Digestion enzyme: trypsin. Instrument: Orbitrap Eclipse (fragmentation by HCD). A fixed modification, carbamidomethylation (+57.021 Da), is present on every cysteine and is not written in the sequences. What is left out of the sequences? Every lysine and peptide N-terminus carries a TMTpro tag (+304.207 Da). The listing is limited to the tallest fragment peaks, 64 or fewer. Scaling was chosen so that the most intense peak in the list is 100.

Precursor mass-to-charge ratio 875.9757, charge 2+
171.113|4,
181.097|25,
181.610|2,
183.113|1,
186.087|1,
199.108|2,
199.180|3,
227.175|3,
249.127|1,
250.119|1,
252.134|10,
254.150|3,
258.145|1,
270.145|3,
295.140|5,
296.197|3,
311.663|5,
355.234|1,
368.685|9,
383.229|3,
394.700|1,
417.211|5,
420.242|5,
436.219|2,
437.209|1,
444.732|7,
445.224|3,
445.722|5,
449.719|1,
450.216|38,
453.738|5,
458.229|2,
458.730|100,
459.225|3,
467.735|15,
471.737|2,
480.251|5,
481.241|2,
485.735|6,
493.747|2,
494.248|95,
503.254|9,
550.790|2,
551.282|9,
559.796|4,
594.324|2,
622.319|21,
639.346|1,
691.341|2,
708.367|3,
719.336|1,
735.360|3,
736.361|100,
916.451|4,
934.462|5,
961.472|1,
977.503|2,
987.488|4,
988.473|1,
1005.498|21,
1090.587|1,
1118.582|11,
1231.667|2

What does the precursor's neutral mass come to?
That works out to 1749.937 Da: (m/z − 1.00728) × 2.

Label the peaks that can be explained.
y2 +VM at 249.127, b1 +D at 420.242, b2 +M at 551.282, b3 +A at 622.319, b4 +N at 736.361, b6 +PT at 934.462, b7 +A at 1005.498, b8 +L at 1118.582, b9 +L at 1231.667, b4-NH3 at 719.336, b6-H2O at 916.451, b7-H2O at 987.488, b7-NH3 at 988.473, a3 at 594.324, a4 at 708.367, a7 at 977.503, a8 at 1090.587, int PTA-H2O at 252.134, int SAV at 258.145, int PTA at 270.145, int PTAL at 383.229

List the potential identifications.
DMANPTALLLSAVM - 0.99

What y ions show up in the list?
y2.

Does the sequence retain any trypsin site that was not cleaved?
No.

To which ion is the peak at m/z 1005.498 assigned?
You are looking at b7 at m/z 1005.498, which corresponds to the first 7 residues (DMANPTA), charge 1+.

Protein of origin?
Isocitrate dehydrogenase [NAD] subunit alpha, mitochondrial (IDH3A, P50213), residues 300 to 313.